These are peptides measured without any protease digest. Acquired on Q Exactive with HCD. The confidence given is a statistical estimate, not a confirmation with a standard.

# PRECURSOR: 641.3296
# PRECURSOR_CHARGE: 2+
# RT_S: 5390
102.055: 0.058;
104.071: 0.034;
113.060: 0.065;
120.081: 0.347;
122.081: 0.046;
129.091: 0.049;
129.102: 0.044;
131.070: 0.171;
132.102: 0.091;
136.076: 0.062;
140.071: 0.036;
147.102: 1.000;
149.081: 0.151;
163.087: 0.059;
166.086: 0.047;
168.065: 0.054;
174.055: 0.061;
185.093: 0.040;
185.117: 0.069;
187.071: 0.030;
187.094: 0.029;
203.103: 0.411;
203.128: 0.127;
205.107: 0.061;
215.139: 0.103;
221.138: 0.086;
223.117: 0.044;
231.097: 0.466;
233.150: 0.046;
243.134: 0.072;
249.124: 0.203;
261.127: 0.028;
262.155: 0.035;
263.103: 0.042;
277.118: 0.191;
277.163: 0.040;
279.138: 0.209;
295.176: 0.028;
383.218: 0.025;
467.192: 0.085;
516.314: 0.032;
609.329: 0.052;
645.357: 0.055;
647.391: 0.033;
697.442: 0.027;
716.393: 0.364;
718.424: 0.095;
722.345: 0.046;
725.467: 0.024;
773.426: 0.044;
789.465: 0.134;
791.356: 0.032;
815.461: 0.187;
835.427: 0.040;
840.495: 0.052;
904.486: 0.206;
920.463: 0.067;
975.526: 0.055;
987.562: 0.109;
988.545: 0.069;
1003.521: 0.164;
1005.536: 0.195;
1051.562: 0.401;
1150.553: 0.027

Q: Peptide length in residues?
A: It has 11 residues.

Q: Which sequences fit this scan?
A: TEFDAARLVM(+15.99)L, probability 99%

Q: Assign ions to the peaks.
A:
  102.055 imm. E
  120.081 imm. F
  132.102 y1
  203.103 a2
  215.139 y2-CH4SO
  231.097 b2
  261.127 y2-H2O
  279.138 y2
  609.329 parent-CH4SO++
  647.391 y5
  718.424 y6
  725.467 y7-CH4SO
  789.465 y7
  840.495 y8-CH4SO
  904.486 y8
  975.526 a9
  987.562 y9-CH4SO
  1003.521 b9
  1051.562 y9
  1150.553 b10

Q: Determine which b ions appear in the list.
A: b2, b9 and b10.

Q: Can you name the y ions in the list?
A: y1, y2, y5, y6, y7, y8 and y9.

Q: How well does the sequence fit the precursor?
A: The calculated value is m/z 641.3290, and the resulting error is +0.9 ppm.